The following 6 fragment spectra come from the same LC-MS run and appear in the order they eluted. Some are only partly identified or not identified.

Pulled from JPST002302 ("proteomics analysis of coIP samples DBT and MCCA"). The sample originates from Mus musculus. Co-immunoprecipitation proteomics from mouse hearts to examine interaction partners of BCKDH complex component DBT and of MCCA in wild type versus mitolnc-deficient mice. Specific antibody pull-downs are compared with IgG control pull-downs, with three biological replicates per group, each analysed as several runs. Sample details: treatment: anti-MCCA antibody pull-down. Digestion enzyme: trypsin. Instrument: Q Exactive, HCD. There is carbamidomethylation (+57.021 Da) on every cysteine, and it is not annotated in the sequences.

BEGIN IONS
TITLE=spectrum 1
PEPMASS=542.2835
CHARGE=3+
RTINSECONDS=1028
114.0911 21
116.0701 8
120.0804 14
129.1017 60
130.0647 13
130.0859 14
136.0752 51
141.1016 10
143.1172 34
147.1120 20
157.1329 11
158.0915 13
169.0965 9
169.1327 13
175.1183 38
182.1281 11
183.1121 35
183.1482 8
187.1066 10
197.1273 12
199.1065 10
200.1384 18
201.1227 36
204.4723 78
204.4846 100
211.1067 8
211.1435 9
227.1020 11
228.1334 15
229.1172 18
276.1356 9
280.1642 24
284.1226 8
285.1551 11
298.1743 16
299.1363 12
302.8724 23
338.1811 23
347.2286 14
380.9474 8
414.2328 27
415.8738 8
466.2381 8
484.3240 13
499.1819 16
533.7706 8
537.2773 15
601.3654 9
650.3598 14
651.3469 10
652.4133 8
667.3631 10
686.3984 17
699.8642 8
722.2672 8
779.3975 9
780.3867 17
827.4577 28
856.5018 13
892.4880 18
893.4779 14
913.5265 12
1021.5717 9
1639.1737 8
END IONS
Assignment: Q[Deamidated]VAGTM[Oxidation]KLELAQYR (65%); or anything else (35%)
Peak identities:
- 136.08: imm(Y)
- 175.12: y1
- 201.12: a2
- 338.18: y2
- 229.12: b2
- 892.49: y7
- 537.28: y4
- 228.13: int VAG
- 650.36: y5
- 158.09: y1-NH3
- 779.40: y6
- 211.11: b2-H2O
- 466.24: y3

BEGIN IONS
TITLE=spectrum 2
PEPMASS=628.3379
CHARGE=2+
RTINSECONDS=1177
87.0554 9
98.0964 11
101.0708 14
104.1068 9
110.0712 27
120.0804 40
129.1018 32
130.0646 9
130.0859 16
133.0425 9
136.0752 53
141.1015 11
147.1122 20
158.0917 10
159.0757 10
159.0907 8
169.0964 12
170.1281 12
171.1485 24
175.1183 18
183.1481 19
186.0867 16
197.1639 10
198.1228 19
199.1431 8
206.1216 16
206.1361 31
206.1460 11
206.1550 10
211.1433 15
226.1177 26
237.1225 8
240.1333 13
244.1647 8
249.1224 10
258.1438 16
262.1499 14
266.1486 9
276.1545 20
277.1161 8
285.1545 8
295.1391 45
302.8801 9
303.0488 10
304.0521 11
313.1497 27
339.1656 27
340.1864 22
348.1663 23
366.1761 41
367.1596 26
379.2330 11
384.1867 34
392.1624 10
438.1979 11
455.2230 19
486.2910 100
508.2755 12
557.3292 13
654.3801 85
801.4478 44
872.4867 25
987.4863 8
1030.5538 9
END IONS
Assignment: [Delta:H(2)C(2)]-VNSGAFPAPIEK (90%)
Peak identities:
- 486.29: y4
- 654.38: y6
- 801.45: y7
- 366.18: b4-H2O
- 120.08: imm(F)
- 384.19: b4
- 129.10: y1-H2O
- 367.16: b4-NH3
- 872.49: y8
- 340.19: int PIE
- 147.11: y1
- 276.15: y2
- 455.22: b5
- 183.15: int PI-CO
- 258.14: y2-H2O
- 130.09: y1-NH3
- 211.14: int PI
- 557.33: y5
- 240.13: b2
- 508.28: int PAPIE
- 169.10: int PA
- 379.23: int PAPI
- 141.10: int PA-CO
- 438.20: b5-NH3
- 98.10: a1
- 266.15: int PAP
- 87.06: imm(N)

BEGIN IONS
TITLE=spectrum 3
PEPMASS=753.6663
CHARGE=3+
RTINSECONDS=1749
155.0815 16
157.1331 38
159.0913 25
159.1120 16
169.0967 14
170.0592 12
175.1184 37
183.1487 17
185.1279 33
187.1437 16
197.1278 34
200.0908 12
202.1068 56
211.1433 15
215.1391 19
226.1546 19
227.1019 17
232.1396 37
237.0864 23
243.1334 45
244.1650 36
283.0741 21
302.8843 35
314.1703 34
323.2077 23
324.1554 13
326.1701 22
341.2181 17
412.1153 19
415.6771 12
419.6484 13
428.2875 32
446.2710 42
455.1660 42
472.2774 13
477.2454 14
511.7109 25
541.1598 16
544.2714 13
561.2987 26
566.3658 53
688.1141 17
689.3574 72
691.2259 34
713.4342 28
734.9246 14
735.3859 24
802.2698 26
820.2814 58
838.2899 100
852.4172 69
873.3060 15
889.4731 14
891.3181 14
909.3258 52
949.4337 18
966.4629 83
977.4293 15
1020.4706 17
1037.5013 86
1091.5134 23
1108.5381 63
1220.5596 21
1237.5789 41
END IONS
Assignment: [Acetyl]-EM[Oxidation]EENFALEAANYQDTIGR (40%); or anything else (60%)
Peak identities:
- 838.29: b6
- 1037.50: y9
- 966.46: y8
- 689.36: y6
- 852.42: y7
- 1108.54: y10
- 820.28: b6-H2O
- 909.33: b7
- 243.13: int LE
- 446.27: y4
- 1237.58: y11
- 157.13: int AL-CO
- 232.14: y2
- 175.12: y1
- 314.17: int ALE
- 197.13: int TI-H2O
- 691.23: b5
- 185.13: int AL
- 561.30: y5
- 1091.51: y10-NH3
- 1220.56: y11-NH3
- 215.14: int TI
- 949.43: y8-NH3
- 1020.47: y9-NH3
- 187.14: int TI-CO
- 891.32: b7-H2O
- 544.27: y5-NH3

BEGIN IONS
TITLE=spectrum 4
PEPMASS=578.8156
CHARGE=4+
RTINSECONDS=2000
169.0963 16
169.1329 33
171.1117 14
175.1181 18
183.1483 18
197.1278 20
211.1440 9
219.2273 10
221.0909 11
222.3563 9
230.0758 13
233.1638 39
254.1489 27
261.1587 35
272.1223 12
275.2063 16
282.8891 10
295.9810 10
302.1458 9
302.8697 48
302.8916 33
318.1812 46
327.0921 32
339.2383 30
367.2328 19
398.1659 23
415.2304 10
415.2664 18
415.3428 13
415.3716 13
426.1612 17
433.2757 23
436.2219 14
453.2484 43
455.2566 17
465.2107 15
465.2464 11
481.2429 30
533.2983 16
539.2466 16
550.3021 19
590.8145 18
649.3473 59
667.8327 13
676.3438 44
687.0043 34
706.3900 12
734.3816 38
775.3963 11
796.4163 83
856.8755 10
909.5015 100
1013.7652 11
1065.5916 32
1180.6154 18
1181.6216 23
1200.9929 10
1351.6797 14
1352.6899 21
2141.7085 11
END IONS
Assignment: IFGYPVGIIGNN[Deamidated]GVLFSESAKK as its M+1 isotope (90%)
Peak identities:
- 909.50: y8
- 796.42: y7
- 649.35: y6
- 318.18: b3
- 676.34: y13^2+
- 453.25: a4
- 233.16: a2
- 734.38: b7
- 261.16: b2
- 169.13: int PV-CO
- 1065.59: y10
- 481.24: b4
- 254.15: int PVG
- 433.28: y4
- 1181.62: y11 iso1
- 1352.69: y13 iso1
- 197.13: int PV
- 367.23: int PVGI
- 415.27: y4-H2O
- 1180.62: y11
- 590.81: y11^2+
- 455.26: y8^2+
- 533.30: y10^2+
- 275.21: y2
- 465.21: int FGYP
- 171.11: int GI
- 1351.68: y13
- 230.08: int NN[Deamidated]
- 667.83: y13-NH3^2+
- 272.12: int N[Deamidated]GV
- 706.39: a7
- 221.09: int GY

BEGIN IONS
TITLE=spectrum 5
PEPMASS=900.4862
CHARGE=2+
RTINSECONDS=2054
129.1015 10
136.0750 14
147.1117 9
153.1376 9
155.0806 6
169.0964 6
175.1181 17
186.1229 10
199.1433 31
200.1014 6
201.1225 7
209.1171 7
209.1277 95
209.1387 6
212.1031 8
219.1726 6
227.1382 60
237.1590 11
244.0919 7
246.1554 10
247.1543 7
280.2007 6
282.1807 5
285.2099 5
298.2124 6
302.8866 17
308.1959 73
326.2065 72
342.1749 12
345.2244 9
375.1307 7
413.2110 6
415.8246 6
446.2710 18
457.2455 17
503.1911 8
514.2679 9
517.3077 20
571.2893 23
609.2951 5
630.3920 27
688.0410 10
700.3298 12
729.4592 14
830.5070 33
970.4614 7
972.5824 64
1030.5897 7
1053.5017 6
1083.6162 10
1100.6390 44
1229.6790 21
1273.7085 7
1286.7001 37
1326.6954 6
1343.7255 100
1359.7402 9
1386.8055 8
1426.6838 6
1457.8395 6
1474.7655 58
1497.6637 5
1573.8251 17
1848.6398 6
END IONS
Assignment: [Delta:H(2)C(2)]-ISVMGGEQAATVLATVAR (90%)
Peak identities:
- 1343.73: y14
- 209.13: b2-H2O
- 308.20: b3-H2O
- 326.21: b3
- 972.58: y10
- 227.14: b2
- 1474.77: y15
- 1100.64: y11
- 1286.70: y13
- 830.51: y8
- 199.14: a2
- 630.39: y6
- 571.29: b6
- 1229.68: y12
- 517.31: y5
- 446.27: y4
- 1573.83: y16
- 175.12: y1
- 457.25: b4
- 729.46: y7
- 700.33: b7
- 246.16: y2
- 1083.62: y11-NH3
- 514.27: b5
- 345.22: y3
- 375.13: int MGGE
- 201.12: int TV
- 970.46: b10
- 244.09: int GGE
- 298.21: a3
- 1326.70: y14-NH3
- 200.10: int QA
- 1053.50: b11-H2O

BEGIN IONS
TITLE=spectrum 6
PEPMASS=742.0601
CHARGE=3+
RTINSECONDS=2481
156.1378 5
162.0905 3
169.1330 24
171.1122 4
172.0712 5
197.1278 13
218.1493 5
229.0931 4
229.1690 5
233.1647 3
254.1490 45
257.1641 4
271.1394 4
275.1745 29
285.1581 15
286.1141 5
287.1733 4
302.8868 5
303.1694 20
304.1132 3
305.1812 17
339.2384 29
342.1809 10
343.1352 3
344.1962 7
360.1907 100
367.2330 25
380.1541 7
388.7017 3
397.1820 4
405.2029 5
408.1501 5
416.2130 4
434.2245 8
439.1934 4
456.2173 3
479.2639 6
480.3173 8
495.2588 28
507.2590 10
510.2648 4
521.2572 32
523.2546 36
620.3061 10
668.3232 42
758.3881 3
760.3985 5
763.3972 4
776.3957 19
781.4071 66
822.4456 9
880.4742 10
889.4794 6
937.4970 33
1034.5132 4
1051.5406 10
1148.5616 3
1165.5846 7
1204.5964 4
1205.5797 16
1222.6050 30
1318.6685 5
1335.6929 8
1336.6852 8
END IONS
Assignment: [Acetyl]-IFGYPVGIIGNNGVLFSESAK (90%)
Peak identities:
- 360.19: b3
- 781.41: y7
- 254.15: int PVG
- 668.32: y6
- 523.25: b4
- 937.50: y9
- 521.26: y5
- 1222.61: y12
- 275.17: a2
- 495.26: a4
- 367.23: int PVGI
- 169.13: int PV-CO
- 303.17: b2
- 776.40: b7
- 305.18: y3
- 1205.58: y12-NH3
- 285.16: b2-H2O
- 197.13: int PV
- 880.47: y8
- 1051.54: y10
- 620.31: b5
- 342.18: b3-H2O
- 480.32: int PVGII
- 1336.69: y13 iso1
- 1335.69: y13
- 434.22: y4
- 1165.58: y11
- 889.48: b8
- 1318.67: y13-NH3
- 218.15: y2
- 172.07: int GN
- 286.11: int GNN
- 416.21: y4-H2O
- 1034.51: y10-NH3
- 287.17: y3-H2O
- 229.09: int NN
- 1204.60: y12-H2O
- 171.11: int GI
- 271.14: int NGV
- 763.40: y7-H2O
- 343.14: int GNNG
- 304.11: int SES
- 1148.56: y11-NH3
- 758.39: b7-H2O